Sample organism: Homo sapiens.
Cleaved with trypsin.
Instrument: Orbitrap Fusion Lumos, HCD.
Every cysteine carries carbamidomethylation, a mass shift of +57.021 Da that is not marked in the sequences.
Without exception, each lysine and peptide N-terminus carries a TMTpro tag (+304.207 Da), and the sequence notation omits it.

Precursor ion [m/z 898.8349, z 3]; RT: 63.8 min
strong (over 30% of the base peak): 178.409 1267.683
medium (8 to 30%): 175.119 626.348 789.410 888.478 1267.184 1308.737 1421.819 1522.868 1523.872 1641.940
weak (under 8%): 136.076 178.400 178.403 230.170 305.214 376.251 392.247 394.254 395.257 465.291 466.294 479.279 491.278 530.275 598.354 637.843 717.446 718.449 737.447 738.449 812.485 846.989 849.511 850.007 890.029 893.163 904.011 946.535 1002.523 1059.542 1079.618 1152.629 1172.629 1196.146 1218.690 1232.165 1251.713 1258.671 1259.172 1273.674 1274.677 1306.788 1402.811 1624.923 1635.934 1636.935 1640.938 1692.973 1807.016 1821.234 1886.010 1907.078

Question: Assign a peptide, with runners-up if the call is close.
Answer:
* SSFYVNGLTLGGQKCSVIR: 99%

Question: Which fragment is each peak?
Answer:
136.076 imm Y
175.119 y1
305.214 tag ion
392.247 b1
479.279 b2
598.354 a3
626.348 b3
789.410 b4
846.989 y13++
888.478 b5
893.163 prec-NH3+++
904.011 y14++
1002.523 b6
1059.542 b7
1172.629 b8
1251.713 y8
1273.674 b9
1274.677 b9 13C
1308.737 y9
1421.819 y10
1522.868 y11
1523.872 y11 13C
1692.973 y13
1807.016 y14